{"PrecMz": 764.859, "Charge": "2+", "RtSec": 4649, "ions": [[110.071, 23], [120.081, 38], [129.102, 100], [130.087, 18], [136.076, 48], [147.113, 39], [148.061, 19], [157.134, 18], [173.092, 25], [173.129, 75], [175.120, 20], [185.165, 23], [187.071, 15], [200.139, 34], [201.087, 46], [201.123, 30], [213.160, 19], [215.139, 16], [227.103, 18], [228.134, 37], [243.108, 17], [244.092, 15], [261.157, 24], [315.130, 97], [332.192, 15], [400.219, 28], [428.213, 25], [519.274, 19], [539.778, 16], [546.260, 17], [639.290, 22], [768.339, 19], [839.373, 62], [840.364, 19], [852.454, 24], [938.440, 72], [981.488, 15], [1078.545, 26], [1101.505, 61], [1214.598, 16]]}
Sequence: AENLYVAEC[Carbamidomethyl]FANK
Confidence: 0.99
Modified residues: carbamidomethylation on C9
Theoretical neutral mass: 1527.7028 Da
Intensity explained: 66%
Bond coverage: 10 of 12
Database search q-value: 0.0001
Neutral mass: 1527.703 Da
What each peak is: imm. F = 120.081, y1-H2O = 129.102, y1-NH3 = 130.087, imm. Y = 136.076, y1 = 147.113, a2 = 173.092, internal NL-CO = 200.139, b2 = 201.087, internal NL = 228.134, internal EN = 244.092, y2 = 261.157, b3 = 315.130, y3 = 332.192, a4 = 400.219, b4 = 428.213, y5 = 639.290, y6 = 768.339, y7 = 839.373, y8 = 938.440, y9 = 1101.505, y10 = 1214.598

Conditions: Protein digestion was performed with trypsin.